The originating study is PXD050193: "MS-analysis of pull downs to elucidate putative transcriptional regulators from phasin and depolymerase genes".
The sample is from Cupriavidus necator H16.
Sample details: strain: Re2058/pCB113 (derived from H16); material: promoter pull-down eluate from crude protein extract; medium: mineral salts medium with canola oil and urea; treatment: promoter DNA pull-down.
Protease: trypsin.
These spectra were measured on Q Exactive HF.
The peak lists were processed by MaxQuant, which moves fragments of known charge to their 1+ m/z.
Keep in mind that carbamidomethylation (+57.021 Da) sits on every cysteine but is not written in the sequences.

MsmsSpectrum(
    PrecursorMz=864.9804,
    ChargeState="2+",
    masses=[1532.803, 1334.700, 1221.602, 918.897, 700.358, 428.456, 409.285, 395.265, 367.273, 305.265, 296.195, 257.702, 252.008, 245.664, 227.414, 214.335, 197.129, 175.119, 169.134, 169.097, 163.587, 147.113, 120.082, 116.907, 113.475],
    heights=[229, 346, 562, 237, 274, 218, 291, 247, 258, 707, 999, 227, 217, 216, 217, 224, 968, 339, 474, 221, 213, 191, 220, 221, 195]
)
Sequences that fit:
1) VPVVIYSGLTPVEEAR	probable
Modified residues: none | Theoretical neutral mass: 1727.9458 Da | Matched intensity: 52% | Cleavages seen: 6 of 15 | Species: Cupriavidus necator | Observed mass: 1727.946 Da | Order not shown by the fragments: V1-P2, Y6-T10, P11-A15
Peak labels:
  169.134 a2
  175.119 y1
  197.129 b2
  296.195 b3
  395.265 b4
  700.358 y6
  1221.602 y11
  1334.700 y12
  1532.803 y14